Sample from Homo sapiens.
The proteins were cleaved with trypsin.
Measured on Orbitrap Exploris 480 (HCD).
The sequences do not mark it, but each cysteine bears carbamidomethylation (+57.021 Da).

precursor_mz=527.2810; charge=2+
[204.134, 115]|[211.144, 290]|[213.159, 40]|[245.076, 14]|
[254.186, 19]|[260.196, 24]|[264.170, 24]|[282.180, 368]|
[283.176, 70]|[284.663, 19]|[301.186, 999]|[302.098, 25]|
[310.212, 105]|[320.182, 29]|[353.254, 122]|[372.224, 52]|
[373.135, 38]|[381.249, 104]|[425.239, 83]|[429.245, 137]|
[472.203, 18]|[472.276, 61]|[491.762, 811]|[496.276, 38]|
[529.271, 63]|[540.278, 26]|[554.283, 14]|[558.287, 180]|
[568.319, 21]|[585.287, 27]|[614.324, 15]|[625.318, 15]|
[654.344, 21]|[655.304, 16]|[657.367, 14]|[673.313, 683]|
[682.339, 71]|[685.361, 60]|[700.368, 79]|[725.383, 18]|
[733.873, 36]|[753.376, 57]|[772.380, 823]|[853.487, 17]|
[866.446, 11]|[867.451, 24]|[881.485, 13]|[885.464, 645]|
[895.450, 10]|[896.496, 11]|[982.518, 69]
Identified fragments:
ion	m/z
y3	301.186
y8	772.380
y10^2	491.762
y7	673.313
y9	885.464
b3	282.180
internal PL	211.144
y6	558.287
y5	429.245
a4	353.254
y2	204.134
internal PLV	310.212
b4	381.249
internal PLVD	425.239
b7	682.339
y3-H2O	283.176
y10	982.518
b8	753.376
y4	372.224
internal LV	213.159
internal DEGA	373.135
b5	496.276
y6-H2O	540.278
internal DEG	302.098
b3-H2O	264.170
y9-H2O	867.451
a7	654.344
a3	254.186
a8	725.383
y7-H2O	655.304
b6	625.318
internal PLVDE	554.283
internal DE	245.076
Call: APLVDEGAPGK, 99%
Mods: none
Formula: C46H76N12O16
Calculated monoisotopic mass: 1052.5502 Da
Share of listed intensity explained: 92%
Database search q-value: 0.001
Measured neutral mass: 1052.547 Da
Residues whose order the peaks leave open: G10-K11